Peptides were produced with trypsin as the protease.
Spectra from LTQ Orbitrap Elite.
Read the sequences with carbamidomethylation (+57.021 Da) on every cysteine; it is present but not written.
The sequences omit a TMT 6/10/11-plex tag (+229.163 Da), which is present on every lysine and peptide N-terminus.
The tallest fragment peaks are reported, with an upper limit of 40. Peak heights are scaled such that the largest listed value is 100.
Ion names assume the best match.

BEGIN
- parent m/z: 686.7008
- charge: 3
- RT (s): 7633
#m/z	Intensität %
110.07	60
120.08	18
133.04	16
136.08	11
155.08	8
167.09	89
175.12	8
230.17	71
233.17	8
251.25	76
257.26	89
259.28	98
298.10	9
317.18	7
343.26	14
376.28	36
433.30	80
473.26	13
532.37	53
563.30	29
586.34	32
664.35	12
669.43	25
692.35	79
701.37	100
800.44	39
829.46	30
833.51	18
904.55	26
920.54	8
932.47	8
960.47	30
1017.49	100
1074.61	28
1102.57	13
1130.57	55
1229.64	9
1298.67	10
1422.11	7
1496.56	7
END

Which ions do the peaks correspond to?
376.28 y(1) +K | 433.30 y(2) +G | 532.37 y(3) +V | 669.43 y(4) +H | 829.46 y(5) +C | 473.26 b(2) +EN | 586.34 b(3) +L | 701.37 b(4) +D | 800.44 b(5) +V | 960.47 b(6) +C | 1017.49 b(7) +G | 1130.57 b(8) +I | 1229.64 b(9) +V | 932.47 a(6) | 298.10 internal-CH | 110.07 imm. H | 133.04 imm. C(cam) | 230.17 tag ion

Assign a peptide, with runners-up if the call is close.
ENLDVCGIVCHVGK [almost certain]

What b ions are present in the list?
b2, b3, b4, b5, b6, b7, b8 and b9.

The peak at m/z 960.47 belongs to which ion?
The signal at m/z 960.47 corresponds to b(6), namely the first 6 residues (ENLDVC), charge 1+.